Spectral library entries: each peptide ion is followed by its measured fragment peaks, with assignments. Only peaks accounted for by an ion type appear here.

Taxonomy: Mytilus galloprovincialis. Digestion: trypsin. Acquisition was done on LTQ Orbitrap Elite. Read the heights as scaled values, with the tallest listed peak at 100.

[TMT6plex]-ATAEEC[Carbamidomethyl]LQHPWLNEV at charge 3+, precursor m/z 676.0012
<peaks>
[101.070:13] immonium Q
[102.055:20] immonium E
[110.071:100] immonium H
[118.086:13] y1
[133.043:30] immonium C(cam)
[159.091:6] immonium W
[229.119:32] y2-H2O
[230.170:57] cleaved tag
[301.208:11] b1
[402.254:26] b2
[473.293:42] b3
[574.338:17] a4
[602.334:48] b4
[703.383:14] a5
[731.375:40] b5
[863.409:23] y14^2
[891.404:52] b6
[1004.492:41] b7
[1104.554:22] a8
[1132.551:67] b8
</peaks>
Posterior probability: 99%

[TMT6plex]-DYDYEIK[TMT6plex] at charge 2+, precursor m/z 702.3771
<peaks>
[102.055:3] immonium E
[136.076:18] immonium Y
[230.170:95] cleaved tag
[345.198:59] b1
[376.276:54] y1
[480.267:10] a2
[489.361:23] y2
[508.261:9] b2
[571.206:3] internal-YDYE
[605.277:3] b3-H2O
[618.404:11] y3
[623.288:100] b3
[758.358:11] a4
[781.467:22] y4
[786.352:23] b4
[887.399:30] a5
[896.492:7] y5
[915.395:46] b5
[1028.475:5] b6
[1059.557:6] y6
[1403.748:25] precursor
</peaks>
Posterior probability: 99%

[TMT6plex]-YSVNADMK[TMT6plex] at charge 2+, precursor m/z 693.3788
<peaks>
[136.076:4] immonium Y
[230.170:100] cleaved tag
[365.239:15] a1
[376.276:21] y1
[393.234:19] b1
[452.270:9] a2
[462.254:2] b2-H2O
[480.265:28] b2
[507.315:29] y2
[551.339:8] a3
[561.318:2] b3-H2O
[579.334:8] b3
[622.342:7] y3
[675.366:1] b4-H2O
[736.418:2] a5
[764.405:5] b5
[790.396:2] y5-NH3
[807.417:8] y5
[879.441:21] b6
[906.489:4] y6
[993.521:8] y7
[1010.471:2] b7
</peaks>
Posterior probability: 99%